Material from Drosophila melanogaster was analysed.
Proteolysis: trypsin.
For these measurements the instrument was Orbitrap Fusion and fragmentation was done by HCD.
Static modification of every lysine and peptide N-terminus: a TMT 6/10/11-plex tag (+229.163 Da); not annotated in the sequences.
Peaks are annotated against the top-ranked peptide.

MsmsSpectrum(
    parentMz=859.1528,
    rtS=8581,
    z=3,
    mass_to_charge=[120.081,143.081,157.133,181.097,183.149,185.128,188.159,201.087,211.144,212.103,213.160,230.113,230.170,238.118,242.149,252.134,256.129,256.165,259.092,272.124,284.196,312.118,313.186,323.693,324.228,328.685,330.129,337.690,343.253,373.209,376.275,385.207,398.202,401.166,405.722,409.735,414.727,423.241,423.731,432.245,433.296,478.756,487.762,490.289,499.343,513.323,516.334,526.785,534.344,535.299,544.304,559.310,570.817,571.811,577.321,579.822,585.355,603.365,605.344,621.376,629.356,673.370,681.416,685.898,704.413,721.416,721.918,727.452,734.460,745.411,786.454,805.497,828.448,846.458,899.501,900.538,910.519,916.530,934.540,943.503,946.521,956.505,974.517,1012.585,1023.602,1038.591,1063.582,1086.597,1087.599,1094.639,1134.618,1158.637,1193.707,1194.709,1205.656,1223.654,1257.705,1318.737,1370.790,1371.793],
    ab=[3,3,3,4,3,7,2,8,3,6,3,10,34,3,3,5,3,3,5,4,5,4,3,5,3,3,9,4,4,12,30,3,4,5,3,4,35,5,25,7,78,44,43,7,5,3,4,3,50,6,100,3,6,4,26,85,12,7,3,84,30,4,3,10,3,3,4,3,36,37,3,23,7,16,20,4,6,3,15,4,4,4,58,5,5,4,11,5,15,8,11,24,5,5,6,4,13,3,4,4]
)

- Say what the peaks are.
  y1 (376.275); y2 (433.296); y3 (534.344); y4 (621.376); y5 (734.460); y6 (805.497); y7 (934.540); y8 (1063.582); y9 (1134.618); y10 (1205.656); y11 (1318.737); b1 (343.253); b2 (490.289); b3 (577.321); b5 (745.411); b6 (846.458); b7 (974.517); b8 (1087.599); b9 (1158.637); b10 (1257.705); b11 (1370.790); y3-H2O (516.334); y4-H2O (603.365); y7-H2O (916.530); b3-CH4SO (513.323); b3-H2O (559.310); b5-CH4SO (681.416); b6-H2O (828.448); b7-CH4SO (910.519); b7-H2O (956.505); b8-CH4SO (1023.602); b9-CH4SO (1094.639); b10-CH4SO (1193.707); a7 (946.521); internal AA (143.081); internal LA-CO (157.133); internal LA (185.128); internal AE (201.087); internal TQ-H2O (212.103); internal VL (213.160); internal TQ (230.113); internal SPA-H2O (238.118); internal QL (242.149); internal SPA (256.129); internal LAA (256.165); internal EE (259.092); internal AAE (272.124); internal LAV (284.196); internal AEE-H2O (312.118); internal QLA (313.186); internal AEE (330.129); internal ALST (373.209); internal LAAE (385.207); internal PATQ (398.202); internal AAEE (401.166); intact tag (230.170); b10-CH4SO 13C (1194.709); b11 13C (1371.793)

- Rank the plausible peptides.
  1) LM[Oxidation]SPATQLAVLAAEEALSTGK, probability 99%

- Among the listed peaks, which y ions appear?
  y1, y2, y3, y4, y5, y6, y7, y8, y9, y10 and y11.

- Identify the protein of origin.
  beta-ketoacyl-[acyl-carrier-protein] synthase I (CG12170, Q8IGI4), residues 100 to 120; number of other genes with the same peptide: 1.

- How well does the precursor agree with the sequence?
  The calculated m/z comes out at 859.1521, for an error of +0.8 ppm.